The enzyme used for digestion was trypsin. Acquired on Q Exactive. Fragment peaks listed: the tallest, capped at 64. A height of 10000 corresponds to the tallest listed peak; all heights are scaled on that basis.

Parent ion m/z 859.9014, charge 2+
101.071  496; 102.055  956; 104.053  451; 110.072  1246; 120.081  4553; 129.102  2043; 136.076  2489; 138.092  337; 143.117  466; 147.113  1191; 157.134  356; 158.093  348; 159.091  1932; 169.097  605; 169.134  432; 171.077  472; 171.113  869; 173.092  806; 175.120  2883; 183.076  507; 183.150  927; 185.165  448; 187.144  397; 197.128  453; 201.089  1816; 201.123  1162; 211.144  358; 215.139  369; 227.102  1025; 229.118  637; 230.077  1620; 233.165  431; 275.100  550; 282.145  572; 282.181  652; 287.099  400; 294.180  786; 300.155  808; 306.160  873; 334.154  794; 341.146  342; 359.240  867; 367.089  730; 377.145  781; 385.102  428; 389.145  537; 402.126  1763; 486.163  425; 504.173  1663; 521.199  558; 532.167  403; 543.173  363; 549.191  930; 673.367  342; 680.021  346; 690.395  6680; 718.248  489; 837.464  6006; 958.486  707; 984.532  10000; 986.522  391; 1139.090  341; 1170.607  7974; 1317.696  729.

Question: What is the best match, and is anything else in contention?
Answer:
- GDNDFWFFPAYALR [0.99]

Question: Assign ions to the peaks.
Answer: y8 = 984.532, y9 = 1170.607, y6 = 690.395, y7 = 837.464, immonium F = 120.081, y1 = 175.120, immonium Y = 136.076, immonium W = 159.091, b4 = 402.126, int. DN = 230.077, b5 = 549.191, int. FW-CO = 306.160, y3 = 359.240, int. FW = 334.154, int. NDF = 377.145, int. PA = 169.097, a5 = 521.199, b6-NH3 = 718.248, b4-NH3 = 385.102, b5-NH3 = 532.167, b3 = 287.099, y1-NH3 = 158.093, y6-NH3 = 673.367